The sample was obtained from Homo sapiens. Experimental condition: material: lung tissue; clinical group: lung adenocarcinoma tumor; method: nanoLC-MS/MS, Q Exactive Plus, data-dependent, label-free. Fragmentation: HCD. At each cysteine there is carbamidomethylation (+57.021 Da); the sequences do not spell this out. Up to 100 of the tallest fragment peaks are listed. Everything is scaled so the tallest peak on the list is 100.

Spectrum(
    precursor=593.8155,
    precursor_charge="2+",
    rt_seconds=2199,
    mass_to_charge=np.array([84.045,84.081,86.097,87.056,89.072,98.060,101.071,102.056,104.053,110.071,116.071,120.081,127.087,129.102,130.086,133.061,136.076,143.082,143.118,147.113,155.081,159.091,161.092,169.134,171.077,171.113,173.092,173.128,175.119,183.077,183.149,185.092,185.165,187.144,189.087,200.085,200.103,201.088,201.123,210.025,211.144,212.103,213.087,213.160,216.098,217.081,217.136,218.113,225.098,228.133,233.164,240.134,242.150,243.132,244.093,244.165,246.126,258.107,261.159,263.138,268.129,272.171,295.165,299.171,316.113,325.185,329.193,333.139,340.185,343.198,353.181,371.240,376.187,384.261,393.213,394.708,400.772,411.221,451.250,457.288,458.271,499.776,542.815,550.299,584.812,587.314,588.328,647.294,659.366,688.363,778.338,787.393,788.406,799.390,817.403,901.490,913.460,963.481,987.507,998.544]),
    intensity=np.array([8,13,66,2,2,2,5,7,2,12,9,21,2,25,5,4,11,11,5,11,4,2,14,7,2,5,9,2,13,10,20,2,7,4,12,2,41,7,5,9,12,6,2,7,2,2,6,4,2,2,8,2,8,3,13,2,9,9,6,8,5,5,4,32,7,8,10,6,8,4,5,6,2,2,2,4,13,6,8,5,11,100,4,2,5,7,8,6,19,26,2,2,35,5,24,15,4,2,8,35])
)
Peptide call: STPLEAMKGPR
Certainty: 99%
PTMs: none
Calculated monoisotopic mass: 1185.6176 Da
Error: -1.0 ppm
Matched intensity: 42%
Cleavages seen: 10 of 10
From protein: Methanethiol oxidase (SELENBP1, Q13228)
Protein positions: 13-23
Organism: Homo sapiens
Measured neutral mass: 1185.616 Da
Residues whose order the peaks leave open: none
Peaks accounted for:
84.05,immonium E-H2O
84.08,immonium K-NH3
86.10,immonium L/I
102.06,immonium E
104.05,immonium M
161.09,a2
171.08,b2-H2O
175.12,y1
189.09,b2
268.13,b3-H2O
272.17,y2
329.19,y3
340.19,int PLE
394.71,y7++
411.22,int PLEA
451.25,y8++
457.29,y4
499.78,y9++
550.30,y10++
584.81,prec-H2O++
588.33,y5
659.37,y6
788.41,y7
901.49,y8
998.54,y9